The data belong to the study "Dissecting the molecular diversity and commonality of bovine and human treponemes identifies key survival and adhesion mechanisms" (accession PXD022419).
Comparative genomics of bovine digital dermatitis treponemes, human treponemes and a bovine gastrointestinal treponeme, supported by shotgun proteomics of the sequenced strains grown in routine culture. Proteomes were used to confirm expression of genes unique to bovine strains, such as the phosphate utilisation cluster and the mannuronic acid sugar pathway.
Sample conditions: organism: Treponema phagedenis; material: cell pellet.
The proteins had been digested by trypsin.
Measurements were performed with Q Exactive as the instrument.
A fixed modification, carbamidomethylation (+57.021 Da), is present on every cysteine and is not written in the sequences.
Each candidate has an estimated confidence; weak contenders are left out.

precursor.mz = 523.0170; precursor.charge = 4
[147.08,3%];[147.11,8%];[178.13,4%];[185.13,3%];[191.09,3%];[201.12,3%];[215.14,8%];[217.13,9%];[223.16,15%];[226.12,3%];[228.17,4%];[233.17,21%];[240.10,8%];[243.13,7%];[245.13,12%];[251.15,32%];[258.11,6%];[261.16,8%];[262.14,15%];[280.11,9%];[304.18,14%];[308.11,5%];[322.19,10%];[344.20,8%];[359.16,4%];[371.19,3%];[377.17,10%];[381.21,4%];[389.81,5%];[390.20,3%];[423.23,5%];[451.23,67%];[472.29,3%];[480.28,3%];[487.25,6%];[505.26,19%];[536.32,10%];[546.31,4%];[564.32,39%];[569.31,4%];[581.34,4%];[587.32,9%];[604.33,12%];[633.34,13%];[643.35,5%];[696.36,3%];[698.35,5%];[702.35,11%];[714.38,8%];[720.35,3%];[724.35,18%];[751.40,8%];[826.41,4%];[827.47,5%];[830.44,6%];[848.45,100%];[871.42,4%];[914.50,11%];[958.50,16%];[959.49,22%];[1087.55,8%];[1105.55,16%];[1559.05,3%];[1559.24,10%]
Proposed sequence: HLAEICFLEQPFVKDDK
Confidence: 99%
Chemical formula: C95H145N23O28S | Calculated mass: 2088.0350 Da | Explained intensity: 86% | Backbone bonds with an ion: 14 of 16 | Protein match: Elongation factor Ts (tsf, A0A0B7GS02) | Order not fixed by the main ion series: H1-L2, E9-Q10
Ion assignments: 147.11 [y1]; 262.14 [y2]; 377.17 [y3]; 505.26 [y4]; 604.33 [y5]; 751.40 [y6]; 848.45 [y7]; 1105.55 [y9]; 251.15 [b2]; 322.19 [b3]; 451.23 [b4]; 226.12 [b4++]; 564.32 [b5]; 724.35 [b6]; 871.42 [b7]; 359.16 [y3-H2O]; 487.25 [y4-H2O]; 830.44 [y7-H2O]; 958.50 [y8-H2O]; 959.49 [y8-NH3]; 1087.55 [y9-H2O]; 304.18 [b3-H2O]; 546.31 [b5-H2O]; 223.16 [a2]; 423.23 [a4]; 536.32 [a5]; 185.13 [internal-LA]; 215.14 [internal-EI-CO]; 217.13 [internal-PF-CO]; 228.17 [internal-VK]; 233.17 [internal-FL-CO]; 240.10 [internal-EQ-H2O]; 243.13 [internal-EI]; 245.13 [internal-PF]; 258.11 [internal-EQ]; 261.16 [internal-FL]; 280.11 [internal-CF-CO]; 308.11 [internal-CF]; 344.20 [internal-PFV]; 371.19 [internal-LEQ]; 390.20 [internal-FLE]; 472.29 [internal-PFVK]; 587.32 [internal-PFVKD]; 702.35 [internal-PFVKDD]